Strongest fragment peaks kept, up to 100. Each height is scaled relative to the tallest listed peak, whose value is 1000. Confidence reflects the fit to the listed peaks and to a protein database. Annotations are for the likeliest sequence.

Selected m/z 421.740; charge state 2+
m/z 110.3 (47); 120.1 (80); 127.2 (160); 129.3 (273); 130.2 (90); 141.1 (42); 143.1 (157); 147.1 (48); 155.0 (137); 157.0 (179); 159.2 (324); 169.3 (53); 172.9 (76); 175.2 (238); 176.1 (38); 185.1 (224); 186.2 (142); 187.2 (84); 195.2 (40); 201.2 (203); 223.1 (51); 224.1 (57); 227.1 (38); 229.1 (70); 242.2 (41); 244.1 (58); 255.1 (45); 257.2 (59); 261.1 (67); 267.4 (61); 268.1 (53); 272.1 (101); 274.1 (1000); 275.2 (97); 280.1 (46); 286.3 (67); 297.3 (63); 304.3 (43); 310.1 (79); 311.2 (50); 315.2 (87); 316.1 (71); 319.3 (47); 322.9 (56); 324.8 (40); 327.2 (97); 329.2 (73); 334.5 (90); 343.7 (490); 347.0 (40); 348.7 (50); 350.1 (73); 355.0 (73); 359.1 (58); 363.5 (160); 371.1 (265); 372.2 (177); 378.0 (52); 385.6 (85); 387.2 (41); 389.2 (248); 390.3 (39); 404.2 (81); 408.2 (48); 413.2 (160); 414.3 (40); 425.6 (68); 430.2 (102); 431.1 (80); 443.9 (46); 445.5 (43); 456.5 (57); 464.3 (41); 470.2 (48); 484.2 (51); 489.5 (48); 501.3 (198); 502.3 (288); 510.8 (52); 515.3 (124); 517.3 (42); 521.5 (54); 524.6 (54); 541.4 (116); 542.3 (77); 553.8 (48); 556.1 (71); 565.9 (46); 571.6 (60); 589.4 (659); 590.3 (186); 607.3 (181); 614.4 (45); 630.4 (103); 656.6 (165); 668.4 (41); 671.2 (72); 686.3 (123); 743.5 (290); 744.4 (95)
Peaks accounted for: [(175.2, "y1+ +R"), (274.1, "y2+ +V"), (389.2, "y3+ +D"), (502.3, "y4+ +I"), (589.4, "y5+ +S"), (686.3, "y6+ +P"), (343.7, "y6++"), (743.5, "y7+ +G"), (157.0, "b2+ +VG"), (390.3, "y3+ isotope"), (590.3, "y5+ isotope"), (744.4, "y7+ isotope")]
Rank 1: VGPSIDVR (very high)
Calculated monoisotopic mass: 841.4658 Da | Share of listed intensity explained: 34% | Observed mass: 841.465 Da

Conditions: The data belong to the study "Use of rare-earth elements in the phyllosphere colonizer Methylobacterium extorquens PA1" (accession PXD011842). Sampled organism(s): Methylorubrum extorquens PA1. Conditions of this sample: strain: PA1; material: bacterial cells. Protease: trypsin. The mass spectrometer used was Orbitrap Fusion, with HCD as the fragmentation method. MS2 resolution: low (0.5 m/z tolerance).